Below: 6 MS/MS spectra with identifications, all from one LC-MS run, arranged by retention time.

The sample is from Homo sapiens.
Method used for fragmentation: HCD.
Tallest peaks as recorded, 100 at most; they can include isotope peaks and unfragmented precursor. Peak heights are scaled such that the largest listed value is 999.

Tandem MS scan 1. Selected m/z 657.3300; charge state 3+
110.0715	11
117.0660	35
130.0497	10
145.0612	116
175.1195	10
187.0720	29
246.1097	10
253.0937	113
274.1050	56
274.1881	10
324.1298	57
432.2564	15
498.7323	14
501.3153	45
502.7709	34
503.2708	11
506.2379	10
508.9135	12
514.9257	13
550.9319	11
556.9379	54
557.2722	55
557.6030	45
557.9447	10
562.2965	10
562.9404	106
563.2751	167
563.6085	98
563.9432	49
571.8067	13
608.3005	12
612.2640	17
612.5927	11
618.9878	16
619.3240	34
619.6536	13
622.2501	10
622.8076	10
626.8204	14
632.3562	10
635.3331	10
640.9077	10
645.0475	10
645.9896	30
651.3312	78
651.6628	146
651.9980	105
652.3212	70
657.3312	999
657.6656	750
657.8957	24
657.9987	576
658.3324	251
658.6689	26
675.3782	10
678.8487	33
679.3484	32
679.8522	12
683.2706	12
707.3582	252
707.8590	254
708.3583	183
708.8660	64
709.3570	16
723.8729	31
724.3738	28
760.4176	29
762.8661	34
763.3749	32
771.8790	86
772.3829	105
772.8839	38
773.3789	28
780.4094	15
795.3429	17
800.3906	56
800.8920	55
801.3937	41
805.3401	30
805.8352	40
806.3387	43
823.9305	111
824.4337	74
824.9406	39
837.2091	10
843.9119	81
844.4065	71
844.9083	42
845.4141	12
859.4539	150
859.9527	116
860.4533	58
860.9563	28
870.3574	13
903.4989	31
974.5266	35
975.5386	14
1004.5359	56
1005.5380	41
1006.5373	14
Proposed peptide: [Acetyl]-LKSGEGSQHPFGAMNIVR - probable, 90%
Formula: C85H136N26O26S; Mass error: -8.0 ppm; From protein: Protein Hikeshi (HIKESHI, Q53FT3); Order not shown by the fragments: L1-K2, Q8-H9, P10-F11, G12-A13, N15-I16
Assigned peaks: 110.07 = imm. H | 175.12 = y1+ | 274.11 = SGE internal | 274.19 = y2+ | 501.32 = y4+ | 502.77 = y9++ | 503.27 = y9++ iso1 | 562.94 = y16+++ | 563.28 = y16+++ iso1 | 563.61 = y16+++ iso2 | 563.94 = y16+++ iso3 | 626.82 = y11-NH3++ | 632.36 = y5+ | 635.33 = y11++ | 651.33 = precursor-H2O+++ | 651.66 = precursor-NH3+++ | 652.00 = precursor-NH3+++ iso1 | 678.85 = y12++ | 679.35 = y12++ iso1 | 679.85 = y12++ iso2 | 707.36 = y13++ | 707.86 = y13++ iso1 | 708.36 = y13++ iso2 | 708.87 = y13++ iso3 | 760.42 = y7+ | 771.88 = y14++ | 772.38 = y14++ iso1 | 772.88 = y14++ iso2 | 773.38 = y14++ iso3 | 800.39 = y15++ | 800.89 = y15++ iso1 | 801.39 = y15++ iso2 | 843.91 = y16++ | 844.41 = y16++ iso1 | 844.91 = y16++ iso2 | 845.41 = y16++ iso3 | 1004.54 = y9+ | 1005.54 = y9+ iso1 | 1006.54 = y9+ iso2
Probably mixed in: DHASIQMNVAEVDKVTGR (3+), giving 253.09 = b2+ | 324.13 = b3+ | 432.26 = y4+ | 675.38 = y6+ | 974.53 = y9+

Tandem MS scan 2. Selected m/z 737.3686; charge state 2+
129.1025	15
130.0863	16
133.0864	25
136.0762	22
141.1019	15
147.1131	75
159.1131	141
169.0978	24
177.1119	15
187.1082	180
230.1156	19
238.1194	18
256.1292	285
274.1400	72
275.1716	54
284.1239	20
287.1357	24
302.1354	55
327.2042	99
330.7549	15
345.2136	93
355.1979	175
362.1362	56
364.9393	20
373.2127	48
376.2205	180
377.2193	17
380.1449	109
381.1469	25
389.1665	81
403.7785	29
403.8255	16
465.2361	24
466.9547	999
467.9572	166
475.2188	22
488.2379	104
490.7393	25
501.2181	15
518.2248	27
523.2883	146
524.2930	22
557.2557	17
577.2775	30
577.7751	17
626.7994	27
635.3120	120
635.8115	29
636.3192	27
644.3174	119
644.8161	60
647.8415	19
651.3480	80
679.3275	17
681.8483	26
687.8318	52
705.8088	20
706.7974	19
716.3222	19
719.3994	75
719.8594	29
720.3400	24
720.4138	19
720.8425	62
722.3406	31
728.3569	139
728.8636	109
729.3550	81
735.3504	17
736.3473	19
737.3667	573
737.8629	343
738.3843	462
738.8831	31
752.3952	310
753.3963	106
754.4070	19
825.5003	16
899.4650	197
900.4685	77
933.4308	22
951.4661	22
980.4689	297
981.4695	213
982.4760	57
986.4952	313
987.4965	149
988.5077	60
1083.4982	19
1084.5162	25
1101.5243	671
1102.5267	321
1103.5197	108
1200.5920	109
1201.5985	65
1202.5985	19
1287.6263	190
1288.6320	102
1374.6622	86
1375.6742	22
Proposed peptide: VSSVDSFTQFTQK - secure, 99%
Formula: C65H100N16O23; Mass error: +5.4 ppm; From protein: Protein Hikeshi (HIKESHI, Q53FT3); Order not shown by the fragments: none
Assigned peaks: 129.10 = y1-H2O+ | 130.09 = y1-NH3+ | 147.11 = y1+ | 159.11 = a2+ | 169.10 = b2-H2O+ | 187.11 = b2+ | 230.12 = TQ internal | 256.13 = b3-H2O+ | 274.14 = b3+ | 275.17 = y2+ | 284.12 = SVD-H2O internal | 302.14 = SVD internal | 345.21 = a4+ | 355.20 = b4-H2O+ | 373.21 = b4+ | 376.22 = y3+ | 389.17 = SSVD internal | 488.24 = b5+ | 523.29 = y4+ | 524.29 = y4+ iso1 | 557.26 = b6-H2O+ | 635.31 = y11-H2O++ | 635.81 = y11-H2O++ iso1 | 636.32 = y11-H2O++ iso2 | 644.32 = y11++ | 644.82 = y11++ iso1 | 651.35 = y5+ | 687.83 = y12++ | 722.34 = b7+ | 728.36 = precursor-H2O++ | 728.86 = precursor-H2O++ iso1 | 737.37 = precursor++ | 737.86 = precursor++ iso1 | 752.40 = y6+ | 753.40 = y6+ iso1 | 899.47 = y7+ | 900.47 = y7+ iso1 | 933.43 = b9-H2O+ | 986.50 = y8+ | 987.50 = y8+ iso1 | 988.51 = y8+ iso2 | 1101.52 = y9+ | 1102.53 = y9+ iso1 | 1200.59 = y10+ | 1201.60 = y10+ iso1 | 1202.60 = y10+ iso2 | 1287.63 = y11+ | 1288.63 = y11+ iso1 | 1374.66 = y12+ | 1375.67 = y12+ iso1

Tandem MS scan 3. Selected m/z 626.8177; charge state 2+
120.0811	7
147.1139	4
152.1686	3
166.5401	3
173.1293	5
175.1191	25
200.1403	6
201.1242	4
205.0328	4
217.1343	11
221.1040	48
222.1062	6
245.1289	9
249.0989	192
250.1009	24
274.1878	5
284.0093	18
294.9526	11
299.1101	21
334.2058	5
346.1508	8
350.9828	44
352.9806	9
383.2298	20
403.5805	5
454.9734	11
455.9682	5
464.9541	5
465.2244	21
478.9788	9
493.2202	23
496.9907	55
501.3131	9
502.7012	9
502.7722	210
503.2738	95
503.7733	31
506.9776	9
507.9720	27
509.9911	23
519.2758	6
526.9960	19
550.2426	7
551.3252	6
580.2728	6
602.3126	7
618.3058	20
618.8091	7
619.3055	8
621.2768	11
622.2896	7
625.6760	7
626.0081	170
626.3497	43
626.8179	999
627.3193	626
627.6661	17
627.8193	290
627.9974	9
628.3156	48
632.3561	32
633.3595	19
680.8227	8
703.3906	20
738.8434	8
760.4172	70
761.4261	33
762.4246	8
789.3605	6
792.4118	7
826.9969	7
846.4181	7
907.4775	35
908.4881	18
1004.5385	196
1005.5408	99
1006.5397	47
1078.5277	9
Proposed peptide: [Gln->pyro-Glu]-QHPFGAMNIVR - secure, 99%
Formula: C56H85N17O14S; Mass error: +2.1 ppm; From protein: Protein Hikeshi (HIKESHI, Q53FT3); Order not shown by the fragments: Q1-H2, N8-I9
Assigned peaks: 120.08 = imm. F | 175.12 = y1+ | 217.13 = PF-CO internal | 221.10 = a2+ | 222.11 = a2+ iso1 | 245.13 = PF internal | 249.10 = b2+ | 250.10 = b2+ iso1 | 274.19 = y2+ | 346.15 = b3+ | 465.22 = a4+ | 493.22 = b4+ | 501.31 = y4+ | 502.77 = y9++ | 503.27 = y9++ iso1 | 503.77 = y9++ iso2 | 550.24 = b5+ | 618.31 = precursor-NH3++ | 618.81 = precursor-NH3++ iso1 | 619.31 = precursor-NH3++ iso2 | 621.28 = b6+ | 626.82 = precursor++ | 627.32 = precursor++ iso1 | 627.82 = precursor++ iso2 | 628.32 = precursor++ iso3 | 632.36 = y5+ | 633.36 = y5+ iso1 | 703.39 = y6+ | 760.42 = y7+ | 761.43 = y7+ iso1 | 762.42 = y7+ iso2 | 907.48 = y8+ | 908.49 = y8+ iso1 | 1004.54 = y9+ | 1005.54 = y9+ iso1 | 1006.54 = y9+ iso2 | 1078.53 = b10+

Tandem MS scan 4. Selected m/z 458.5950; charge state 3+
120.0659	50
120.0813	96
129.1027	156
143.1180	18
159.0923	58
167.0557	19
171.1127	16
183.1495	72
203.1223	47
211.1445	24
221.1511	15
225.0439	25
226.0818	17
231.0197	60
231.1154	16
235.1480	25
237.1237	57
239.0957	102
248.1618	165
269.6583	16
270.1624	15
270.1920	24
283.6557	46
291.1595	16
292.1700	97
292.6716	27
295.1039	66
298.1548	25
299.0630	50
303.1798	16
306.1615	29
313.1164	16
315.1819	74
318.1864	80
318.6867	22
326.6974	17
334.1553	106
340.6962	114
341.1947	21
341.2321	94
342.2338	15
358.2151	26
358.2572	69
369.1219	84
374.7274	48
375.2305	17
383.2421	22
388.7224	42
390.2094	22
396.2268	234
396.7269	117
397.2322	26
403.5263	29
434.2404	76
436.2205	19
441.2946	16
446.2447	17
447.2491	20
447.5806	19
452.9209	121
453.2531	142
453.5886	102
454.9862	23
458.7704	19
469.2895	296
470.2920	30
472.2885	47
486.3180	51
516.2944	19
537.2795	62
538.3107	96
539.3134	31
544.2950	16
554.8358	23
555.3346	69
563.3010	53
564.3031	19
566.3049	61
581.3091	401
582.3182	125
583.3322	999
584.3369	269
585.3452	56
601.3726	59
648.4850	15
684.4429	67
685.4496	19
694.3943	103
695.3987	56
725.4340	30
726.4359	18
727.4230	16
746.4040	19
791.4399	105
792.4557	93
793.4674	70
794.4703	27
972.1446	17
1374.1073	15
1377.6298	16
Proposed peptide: RLAQNPLFWKT - secure, 99%
Formula: C65H100N18O15; Mass error: +1.2 ppm; From protein: Protein Hikeshi (HIKESHI, Q53FT3); Order not shown by the fragments: R1-L2
Assigned peaks: 120.07 = y1+ | 120.08 = imm. F | 159.09 = imm. W | 183.15 = PL-CO internal | 211.14 = PL internal | 235.15 = b4++ | 248.16 = y2+ | 270.19 = b2+ | 283.66 = b5-NH3++ | 291.16 = y4++ | 292.17 = b5++ | 292.67 = b5++ iso1 | 306.16 = FW-CO internal | 315.18 = WK internal | 334.16 = FW internal | 340.70 = b6++ | 341.19 = b6++ iso1 | 341.23 = b3+ | 342.23 = b3+ iso1 | 358.22 = PLF internal | 388.72 = b7-NH3++ | 396.23 = y6++ | 396.73 = y6++ iso1 | 397.23 = y6++ iso2 | 434.24 = y3+ | 441.29 = a4+ | 452.92 = precursor-NH3+++ | 453.25 = y7++ | 469.29 = b4+ | 470.29 = b4+ iso1 | 544.30 = PLFW internal | 555.33 = a5+ | 563.30 = y4-H2O+ | 564.30 = y4-H2O+ iso1 | 566.30 = b5-NH3+ | 581.31 = y4+ | 583.33 = b5+ | 584.34 = b5+ iso1 | 585.35 = b5+ iso2 | 694.39 = y5+ | 695.40 = y5+ iso1 | 791.44 = y6+

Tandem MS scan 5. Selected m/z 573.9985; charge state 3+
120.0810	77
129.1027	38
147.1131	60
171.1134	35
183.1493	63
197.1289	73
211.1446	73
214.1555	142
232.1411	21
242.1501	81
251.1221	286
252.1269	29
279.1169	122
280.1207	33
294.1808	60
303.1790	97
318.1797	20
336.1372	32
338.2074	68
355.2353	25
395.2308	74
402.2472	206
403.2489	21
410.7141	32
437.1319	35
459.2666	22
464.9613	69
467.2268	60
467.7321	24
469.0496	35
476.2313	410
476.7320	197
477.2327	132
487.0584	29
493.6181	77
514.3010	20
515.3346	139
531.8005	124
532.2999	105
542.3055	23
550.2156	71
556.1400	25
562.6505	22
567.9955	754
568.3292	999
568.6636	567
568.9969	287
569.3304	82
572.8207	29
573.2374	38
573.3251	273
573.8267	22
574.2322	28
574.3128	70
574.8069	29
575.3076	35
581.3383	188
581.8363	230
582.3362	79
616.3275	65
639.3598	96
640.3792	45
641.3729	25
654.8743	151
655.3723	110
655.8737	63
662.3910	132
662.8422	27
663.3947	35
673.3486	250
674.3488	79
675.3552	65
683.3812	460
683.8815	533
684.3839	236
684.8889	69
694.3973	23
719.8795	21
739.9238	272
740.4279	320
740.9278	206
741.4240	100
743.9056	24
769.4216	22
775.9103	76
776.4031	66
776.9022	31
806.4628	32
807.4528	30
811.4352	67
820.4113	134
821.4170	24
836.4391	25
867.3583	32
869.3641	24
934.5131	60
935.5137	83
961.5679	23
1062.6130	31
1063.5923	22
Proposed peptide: QLLGFVTNGKPSAIFK - secure, 99%
Formula: C81H130N20O21; Mass error: +1.0 ppm; From protein: Protein Hikeshi (HIKESHI, Q53FT3); Order not shown by the fragments: Q1-L2, T7-K10, P11-I14
Assigned peaks: 120.08 = imm. F | 129.10 = y1-H2O+ | 147.11 = y1+ | 171.11 = LG internal | 214.16 = a2+ | 242.15 = b2+ | 294.18 = y2+ | 318.18 = LGF internal | 338.21 = b3-NH3+ | 355.24 = b3+ | 395.23 = b4-NH3+ | 493.62 = y14+++ | 531.80 = y10++ | 532.30 = y10++ iso1 | 542.31 = b5-NH3+ | 568.00 = precursor-H2O+++ | 568.33 = precursor-NH3+++ | 568.66 = precursor-NH3+++ iso1 | 569.00 = precursor-NH3+++ iso2 | 569.33 = precursor-NH3+++ iso3 | 581.34 = y11++ | 581.84 = y11++ iso1 | 582.34 = y11++ iso2 | 640.38 = b6-H2O+ | 641.37 = b6-NH3+ | 654.87 = y12++ | 655.37 = y12++ iso1 | 655.87 = y12++ iso2 | 662.39 = y6+ | 663.39 = y6+ iso1 | 683.38 = y13++ | 683.88 = y13++ iso1 | 684.38 = y13++ iso2 | 684.89 = y13++ iso3 | 739.92 = y14++ | 740.43 = y14++ iso1 | 740.93 = y14++ iso2 | 741.42 = y14++ iso3 | 1062.61 = y10+

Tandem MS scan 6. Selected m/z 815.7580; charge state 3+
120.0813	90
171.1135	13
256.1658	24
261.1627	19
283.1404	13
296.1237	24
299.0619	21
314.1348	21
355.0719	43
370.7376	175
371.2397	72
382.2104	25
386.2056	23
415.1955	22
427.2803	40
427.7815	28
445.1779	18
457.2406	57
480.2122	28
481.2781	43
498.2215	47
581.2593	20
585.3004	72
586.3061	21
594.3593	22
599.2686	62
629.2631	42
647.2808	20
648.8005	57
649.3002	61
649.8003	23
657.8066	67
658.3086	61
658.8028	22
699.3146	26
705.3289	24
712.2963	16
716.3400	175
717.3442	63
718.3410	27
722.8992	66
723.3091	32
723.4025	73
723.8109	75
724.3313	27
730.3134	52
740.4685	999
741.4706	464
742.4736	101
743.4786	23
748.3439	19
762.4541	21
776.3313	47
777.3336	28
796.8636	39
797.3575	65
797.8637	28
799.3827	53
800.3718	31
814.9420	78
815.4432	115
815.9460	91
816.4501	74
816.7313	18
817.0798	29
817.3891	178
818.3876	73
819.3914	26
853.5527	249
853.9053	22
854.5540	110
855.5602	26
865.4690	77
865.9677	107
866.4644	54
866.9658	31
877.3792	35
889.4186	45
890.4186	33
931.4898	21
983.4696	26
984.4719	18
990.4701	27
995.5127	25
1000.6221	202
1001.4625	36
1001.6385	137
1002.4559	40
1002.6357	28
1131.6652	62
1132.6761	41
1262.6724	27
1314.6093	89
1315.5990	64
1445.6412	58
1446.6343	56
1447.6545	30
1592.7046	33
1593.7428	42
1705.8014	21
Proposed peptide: AVSQAQMTPSPSEMFIPANVVLK - secure, 99%
Formula: C108H177N27O33S2; Mass error: +3.2 ppm; From protein: Protein Hikeshi (HIKESHI, Q53FT3); Order not shown by the fragments: A1-V2, S3-Q4, P9-S10, P11-E13, P17-K23
Assigned peaks: 120.08 = imm. F | 171.11 = b2+ | 261.16 = FI internal | 283.14 = PAN internal | 296.12 = PSE-H2O internal | 314.13 = PSE internal | 370.74 = y7++ | 371.24 = y7++ iso1 | 382.21 = PANV internal | 386.21 = b4+ | 415.20 = SQAQ internal | 427.28 = y8++ | 427.78 = y8++ iso1 | 445.18 = PSEM internal | 457.24 = b5+ | 481.28 = PANVV internal | 498.22 = PSPSE internal | 585.30 = b6+ | 586.31 = b6+ iso1 | 594.36 = PANVVL internal | 629.26 = PSPSEM internal | 699.31 = b7-NH3+ | 705.33 = PSEMFI internal | 716.34 = b7+ | 717.34 = b7+ iso1 | 718.34 = b7+ iso2 | 722.90 = y13++ | 723.40 = y13++ iso1 | 740.47 = y7+ | 741.47 = y7+ iso1 | 742.47 = y7+ iso2 | 743.48 = y7+ iso3 | 799.38 = b8-H2O+ | 817.39 = b8+ | 818.39 = b8+ iso1 | 819.39 = b8+ iso2 | 853.55 = y8+ | 854.55 = y8+ iso1 | 855.56 = y8+ iso2 | 865.47 = y16++ | 865.97 = y16++ iso1 | 866.46 = y16++ iso2 | 866.97 = y16++ iso3 | 983.47 = b10-H2O+ | 984.47 = b10-H2O+ iso1 | 1000.62 = y9+ | 1131.67 = y10+ | 1132.68 = y10+ iso1 | 1314.61 = b13+ | 1445.64 = b14+ | 1446.63 = b14+ iso1 | 1592.70 = b15+ | 1705.80 = b16+